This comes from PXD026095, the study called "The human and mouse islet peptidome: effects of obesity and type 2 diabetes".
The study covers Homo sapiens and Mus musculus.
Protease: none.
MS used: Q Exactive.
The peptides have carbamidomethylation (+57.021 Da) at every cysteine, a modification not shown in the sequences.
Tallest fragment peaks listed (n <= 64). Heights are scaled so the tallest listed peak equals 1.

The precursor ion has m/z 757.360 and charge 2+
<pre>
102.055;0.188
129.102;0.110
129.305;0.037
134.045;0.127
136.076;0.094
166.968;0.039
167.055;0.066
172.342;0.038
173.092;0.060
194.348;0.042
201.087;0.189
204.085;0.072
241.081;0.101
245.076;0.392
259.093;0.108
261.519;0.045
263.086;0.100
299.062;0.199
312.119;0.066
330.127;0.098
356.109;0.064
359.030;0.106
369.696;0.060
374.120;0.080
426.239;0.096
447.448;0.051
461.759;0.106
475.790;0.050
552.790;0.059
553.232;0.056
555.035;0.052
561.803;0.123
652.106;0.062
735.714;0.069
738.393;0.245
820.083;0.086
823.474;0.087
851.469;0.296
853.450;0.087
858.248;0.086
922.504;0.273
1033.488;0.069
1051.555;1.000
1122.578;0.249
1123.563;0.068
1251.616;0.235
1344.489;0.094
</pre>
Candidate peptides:
#1 RPLNEQIAEAEED [high, 99%]
PTMs: none
Chemical formula: C62H100N18O26
Calculated monoisotopic mass: 1512.7056 Da
Bond coverage: 7 of 12
Protein: Secretogranin-3 (SCG3, Q8WXD2)
Taxon: Homo sapiens
Neutral mass: 1512.705 Da
Residues the ladder does not order: R1-Q6
Annotated peaks: 102.06 Imm-E | 134.05 y1 | 173.09 internal AE-28 | 201.09 internal AE | 241.08 internal EE-18 | 245.08 y2-18 | 259.09 internal EE | 263.09 y2 | 312.12 internal EAE-18 | 330.13 internal EAE | 369.70 b6^2 | 374.12 y3-18 | 426.24 b7^2 | 461.76 b8^2 | 552.79 b10-18^2 | 561.80 b10^2 | 738.39 b6 | 823.47 a7 | 851.47 b7 | 922.50 b8 | 1051.56 b9 | 1122.58 b10 | 1251.62 b11